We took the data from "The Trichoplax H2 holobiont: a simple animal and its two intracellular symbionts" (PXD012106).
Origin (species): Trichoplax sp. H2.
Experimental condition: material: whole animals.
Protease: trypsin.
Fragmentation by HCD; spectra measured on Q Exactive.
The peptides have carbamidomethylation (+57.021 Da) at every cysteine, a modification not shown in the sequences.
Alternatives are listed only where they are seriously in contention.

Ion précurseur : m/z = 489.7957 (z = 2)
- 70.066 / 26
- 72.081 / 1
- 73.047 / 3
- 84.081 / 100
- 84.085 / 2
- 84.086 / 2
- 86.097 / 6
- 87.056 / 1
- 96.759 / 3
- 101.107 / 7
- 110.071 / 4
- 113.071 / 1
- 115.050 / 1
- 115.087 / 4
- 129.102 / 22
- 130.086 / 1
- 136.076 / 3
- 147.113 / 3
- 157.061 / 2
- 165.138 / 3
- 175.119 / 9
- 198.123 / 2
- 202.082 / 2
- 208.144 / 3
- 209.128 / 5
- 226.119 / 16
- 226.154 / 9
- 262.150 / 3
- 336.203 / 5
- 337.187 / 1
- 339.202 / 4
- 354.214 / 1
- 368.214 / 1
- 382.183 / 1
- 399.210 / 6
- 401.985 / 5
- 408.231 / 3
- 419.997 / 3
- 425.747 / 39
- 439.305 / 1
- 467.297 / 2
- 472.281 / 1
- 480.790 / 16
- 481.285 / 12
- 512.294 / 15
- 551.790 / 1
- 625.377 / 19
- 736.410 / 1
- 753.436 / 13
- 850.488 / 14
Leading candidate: KPQIIHSR
Probability: 0.99
Formula: C43H75N15O11
Mass error: -0.2 ppm
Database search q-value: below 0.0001
Protein: Ribosomal protein L19 (TRIADDRAFT_64417, B3SDH9)
Peak identities: 175.119 -> y1; 262.150 -> y2; 399.210 -> y3; 512.294 -> y4; 625.377 -> y5; 753.436 -> y6; 850.488 -> y7; 425.747 -> y7++; 226.154 -> b2; 354.214 -> b3; 467.297 -> b4; 382.183 -> y3-NH3; 736.410 -> y6-NH3; 368.214 -> y6-H2O++; 208.144 -> b2-H2O; 209.128 -> b2-NH3; 336.203 -> b3-H2O; 337.187 -> b3-NH3; 101.107 -> a1; 439.305 -> a4; 480.790 -> precursor-H2O++; 481.285 -> precursor-NH3++; 198.123 -> PQ-CO internal; 226.119 -> PQ internal; 339.202 -> PQI internal; 70.066 -> P immonium; 84.081 -> K-NH3 immonium; 86.097 -> L/I immonium; 110.071 -> H immonium